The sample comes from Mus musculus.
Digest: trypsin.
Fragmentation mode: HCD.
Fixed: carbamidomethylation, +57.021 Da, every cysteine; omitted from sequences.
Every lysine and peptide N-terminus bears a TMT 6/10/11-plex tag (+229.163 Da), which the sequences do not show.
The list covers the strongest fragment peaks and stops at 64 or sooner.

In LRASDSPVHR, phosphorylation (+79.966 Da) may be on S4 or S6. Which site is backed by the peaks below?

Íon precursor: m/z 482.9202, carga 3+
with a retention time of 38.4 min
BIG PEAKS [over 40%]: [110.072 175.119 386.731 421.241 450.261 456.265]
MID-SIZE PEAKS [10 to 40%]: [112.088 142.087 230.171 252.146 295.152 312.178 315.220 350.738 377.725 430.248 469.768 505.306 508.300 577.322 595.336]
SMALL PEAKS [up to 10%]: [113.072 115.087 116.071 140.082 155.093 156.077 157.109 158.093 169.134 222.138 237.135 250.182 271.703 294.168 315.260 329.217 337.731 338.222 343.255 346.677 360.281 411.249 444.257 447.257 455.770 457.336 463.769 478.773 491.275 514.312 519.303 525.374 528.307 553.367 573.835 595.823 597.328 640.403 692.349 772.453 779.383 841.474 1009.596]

A fit to b4(2+) at 329.217, b5(2+) at 386.731 and b5 at 772.453 is obtained with S6 and not with S4. The site is S6: LRASDS(+79.97)PVHR.

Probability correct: 99%
Fragment annotation: 175.119 = y1, 312.178 = y2, 411.249 = y3, 508.300 = y4, 343.255 = b1, 250.182 = b2(2+), 329.217 = b4(2+), 772.453 = b5, 386.731 = b5(2+), 157.109 = y1-H2O, 158.093 = y1-NH3, 294.168 = y2-H2O, 295.152 = y2-NH3, 491.275 = y4-NH3, 577.322 = y5-H3PO4, 692.349 = y6-H3PO4, 346.677 = y6-H3PO4(2+), 779.383 = y7-H3PO4, 553.367 = b3-NH3, 640.403 = b4-NH3, 377.725 = b5-H2O(2+), 841.474 = b6-H3PO4, 421.241 = b6-H3PO4(2+), 469.768 = b7-H3PO4(2+), 519.303 = b8-H3PO4(2+), 315.260 = a1, 450.261 = prec-H3PO4(3+), 237.135 = int(VH), 110.072 = immonium H, 112.088 = immonium R-NH3, 230.171 = intact tag